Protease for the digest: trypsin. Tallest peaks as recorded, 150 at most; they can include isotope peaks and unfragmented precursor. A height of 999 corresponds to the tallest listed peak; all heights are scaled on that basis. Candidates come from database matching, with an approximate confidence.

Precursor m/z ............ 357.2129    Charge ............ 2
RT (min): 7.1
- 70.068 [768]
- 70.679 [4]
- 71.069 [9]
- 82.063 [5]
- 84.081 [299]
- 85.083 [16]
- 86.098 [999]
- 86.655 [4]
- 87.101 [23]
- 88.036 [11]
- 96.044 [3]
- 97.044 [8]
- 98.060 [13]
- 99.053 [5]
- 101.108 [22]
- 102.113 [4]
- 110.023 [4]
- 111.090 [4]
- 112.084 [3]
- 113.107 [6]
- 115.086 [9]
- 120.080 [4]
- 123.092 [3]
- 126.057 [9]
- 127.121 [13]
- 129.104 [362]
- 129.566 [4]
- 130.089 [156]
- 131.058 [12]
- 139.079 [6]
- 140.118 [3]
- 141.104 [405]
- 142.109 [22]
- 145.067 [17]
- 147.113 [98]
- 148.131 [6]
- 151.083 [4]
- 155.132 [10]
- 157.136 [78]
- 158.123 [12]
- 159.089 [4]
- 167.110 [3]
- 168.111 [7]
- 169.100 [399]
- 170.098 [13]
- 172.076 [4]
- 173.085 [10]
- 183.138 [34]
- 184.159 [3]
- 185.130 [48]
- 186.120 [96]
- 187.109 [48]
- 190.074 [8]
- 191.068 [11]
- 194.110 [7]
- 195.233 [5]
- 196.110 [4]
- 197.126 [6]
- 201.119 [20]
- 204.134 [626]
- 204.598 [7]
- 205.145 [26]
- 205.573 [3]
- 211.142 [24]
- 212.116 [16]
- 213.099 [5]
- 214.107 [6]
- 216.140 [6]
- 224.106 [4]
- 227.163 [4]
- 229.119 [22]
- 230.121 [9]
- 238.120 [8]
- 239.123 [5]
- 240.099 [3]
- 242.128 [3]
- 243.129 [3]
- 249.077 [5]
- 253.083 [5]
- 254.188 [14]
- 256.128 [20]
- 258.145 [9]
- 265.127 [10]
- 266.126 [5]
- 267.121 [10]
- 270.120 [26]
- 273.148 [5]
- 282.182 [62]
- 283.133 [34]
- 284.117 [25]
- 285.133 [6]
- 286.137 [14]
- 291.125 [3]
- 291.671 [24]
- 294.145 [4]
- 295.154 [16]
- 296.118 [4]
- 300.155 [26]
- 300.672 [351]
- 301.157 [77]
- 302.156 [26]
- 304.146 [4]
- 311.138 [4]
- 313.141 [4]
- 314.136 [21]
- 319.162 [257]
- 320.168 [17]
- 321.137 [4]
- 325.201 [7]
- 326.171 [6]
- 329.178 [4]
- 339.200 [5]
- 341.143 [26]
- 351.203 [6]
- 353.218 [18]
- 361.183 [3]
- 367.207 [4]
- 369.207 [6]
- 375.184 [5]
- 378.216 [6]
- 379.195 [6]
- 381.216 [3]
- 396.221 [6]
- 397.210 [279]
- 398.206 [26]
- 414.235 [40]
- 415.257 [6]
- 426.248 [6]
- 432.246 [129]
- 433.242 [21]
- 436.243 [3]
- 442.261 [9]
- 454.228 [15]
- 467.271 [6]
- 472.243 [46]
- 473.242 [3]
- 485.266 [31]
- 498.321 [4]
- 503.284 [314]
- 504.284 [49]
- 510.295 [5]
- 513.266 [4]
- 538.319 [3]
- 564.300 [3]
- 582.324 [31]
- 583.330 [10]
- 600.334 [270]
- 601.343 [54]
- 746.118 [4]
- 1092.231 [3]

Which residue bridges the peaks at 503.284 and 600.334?
Subtraction gives 97.050, which matches the residue mass of proline (P) (97.053).

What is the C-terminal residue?
K, lysine.

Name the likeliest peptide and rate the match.
IPALDGK
Estimated confidence: 0.99

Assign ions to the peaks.
immonium K-NH3	84.081
immonium K-NH3 13C	85.083
immonium L/I	86.098
immonium L/I 13C	87.101
immonium K	101.108
immonium K 13C	102.113
y1-H2O	129.104
y1-NH3	130.089
internal PA-CO	141.104
internal PA-CO 13C	142.109
y1	147.113
internal AL-CO	157.136
internal PA	169.100
internal AL	185.130
y2-H2O	186.120
y2-NH3	187.109
internal LD-CO	201.119
y2	204.134
b2	211.142
internal LD	229.119
a3	254.188
b3	282.182
internal LDG	286.137
y6-H2O^2+	291.671
internal ALD	300.155
y6^2+	300.672
y3	319.162
y3 13C	320.168
internal PALD	397.210
y4-H2O	414.235
y4	432.246
y4 13C	433.242
internal PALDG	454.228
y5-H2O	485.266
y5	503.284
y5 13C	504.284
b5	510.295
y6-H2O	582.324
y6-H2O 13C	583.330
y6	600.334
y6 13C	601.343

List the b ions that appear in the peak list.
b2, b3 and b5.